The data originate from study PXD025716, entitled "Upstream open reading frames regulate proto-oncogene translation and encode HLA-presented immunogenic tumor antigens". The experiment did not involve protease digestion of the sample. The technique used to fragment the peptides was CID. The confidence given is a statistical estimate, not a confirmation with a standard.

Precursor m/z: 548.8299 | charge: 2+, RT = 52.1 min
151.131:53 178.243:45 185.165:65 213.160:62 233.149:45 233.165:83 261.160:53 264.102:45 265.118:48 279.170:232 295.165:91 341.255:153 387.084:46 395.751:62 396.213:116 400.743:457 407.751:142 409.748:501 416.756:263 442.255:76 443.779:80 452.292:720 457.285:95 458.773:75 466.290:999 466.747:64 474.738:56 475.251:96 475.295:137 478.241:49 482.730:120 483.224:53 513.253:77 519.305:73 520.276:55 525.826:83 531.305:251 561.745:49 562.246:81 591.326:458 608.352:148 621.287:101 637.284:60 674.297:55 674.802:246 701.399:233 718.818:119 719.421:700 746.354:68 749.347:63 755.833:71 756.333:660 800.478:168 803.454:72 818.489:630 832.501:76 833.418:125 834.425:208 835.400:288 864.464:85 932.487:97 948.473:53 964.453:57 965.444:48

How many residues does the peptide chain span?
A total of 9 residues.

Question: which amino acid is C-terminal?
F (phenylalanine).

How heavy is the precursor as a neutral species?
From (m/z − 1.00728) × 2 we get 1095.645 Da.

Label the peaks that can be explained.
y2 at 279.170, b4 at 478.241, b5 at 591.326, b6 at 719.421, b7 at 818.489, b7²⁺ at 409.748, b8²⁺ at 466.290, y2-H2O at 261.160, b7-H2O at 800.478, b7-H2O²⁺ at 400.743, b8-H2O²⁺ at 457.285, int VL-CO at 185.165, int VL at 213.160, int YT at 265.118, int IKV at 341.255

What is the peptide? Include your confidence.
GRYTIKVLF
Chance of being right: 99%

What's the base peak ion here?
At m/z 466.290 the ion is b8²⁺, which denotes the first 8 residues (GRYTIKVL), charge 2+.

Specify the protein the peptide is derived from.
Filamin-B (FLNB, O75369), residues 817 to 825.

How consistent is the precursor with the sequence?
Computed m/z 548.8293, giving +1.1 ppm error.